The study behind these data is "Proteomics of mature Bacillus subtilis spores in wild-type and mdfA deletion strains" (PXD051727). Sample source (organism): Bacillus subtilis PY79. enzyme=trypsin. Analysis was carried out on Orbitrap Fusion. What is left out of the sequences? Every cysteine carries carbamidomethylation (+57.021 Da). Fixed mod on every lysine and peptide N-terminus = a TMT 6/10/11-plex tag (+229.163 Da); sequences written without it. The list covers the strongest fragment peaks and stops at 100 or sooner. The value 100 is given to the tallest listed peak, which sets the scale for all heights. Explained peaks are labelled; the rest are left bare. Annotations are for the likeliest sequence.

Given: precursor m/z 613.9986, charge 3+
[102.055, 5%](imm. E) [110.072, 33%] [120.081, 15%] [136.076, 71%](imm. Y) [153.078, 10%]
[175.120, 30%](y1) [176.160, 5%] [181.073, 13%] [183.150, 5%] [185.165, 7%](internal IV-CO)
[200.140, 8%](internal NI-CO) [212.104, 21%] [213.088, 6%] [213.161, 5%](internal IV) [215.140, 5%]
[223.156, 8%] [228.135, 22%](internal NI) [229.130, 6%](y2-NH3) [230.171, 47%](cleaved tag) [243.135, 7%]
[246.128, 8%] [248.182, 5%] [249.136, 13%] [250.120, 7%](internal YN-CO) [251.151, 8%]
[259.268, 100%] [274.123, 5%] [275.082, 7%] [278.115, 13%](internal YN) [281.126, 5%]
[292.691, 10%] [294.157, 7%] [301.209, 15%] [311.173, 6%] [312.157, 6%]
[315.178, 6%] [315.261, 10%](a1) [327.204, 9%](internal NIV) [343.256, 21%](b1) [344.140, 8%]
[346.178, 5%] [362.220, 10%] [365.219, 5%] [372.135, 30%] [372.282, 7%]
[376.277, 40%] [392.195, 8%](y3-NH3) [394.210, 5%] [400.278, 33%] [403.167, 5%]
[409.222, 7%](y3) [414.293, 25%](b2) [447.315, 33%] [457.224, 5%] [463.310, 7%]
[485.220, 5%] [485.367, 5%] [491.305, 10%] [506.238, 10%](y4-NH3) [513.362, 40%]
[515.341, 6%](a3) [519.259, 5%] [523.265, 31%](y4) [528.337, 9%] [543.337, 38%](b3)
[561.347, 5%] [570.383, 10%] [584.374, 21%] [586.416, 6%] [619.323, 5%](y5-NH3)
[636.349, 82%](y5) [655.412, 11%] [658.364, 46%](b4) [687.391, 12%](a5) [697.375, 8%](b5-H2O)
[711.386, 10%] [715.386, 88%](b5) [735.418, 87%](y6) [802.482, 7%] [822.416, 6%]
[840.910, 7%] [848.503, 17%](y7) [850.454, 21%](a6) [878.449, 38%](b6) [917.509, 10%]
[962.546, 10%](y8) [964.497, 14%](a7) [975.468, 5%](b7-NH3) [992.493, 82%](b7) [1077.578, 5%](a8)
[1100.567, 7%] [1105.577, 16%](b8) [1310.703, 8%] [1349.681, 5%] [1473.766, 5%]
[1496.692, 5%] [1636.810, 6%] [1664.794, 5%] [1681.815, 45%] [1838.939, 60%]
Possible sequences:
#1 LAEN(+0.98)GYNIVINYAR (confidence 99%)
PTMs: deamidation on N4 | Formula: C80[13C]4H131N20[15N]O25 | Theoretical neutral mass: 1838.9730 Da | Precursor error: +0.6 ppm | Backbone bonds with an ion: 12 of 13 | Precursor neutral mass: 1838.974 Da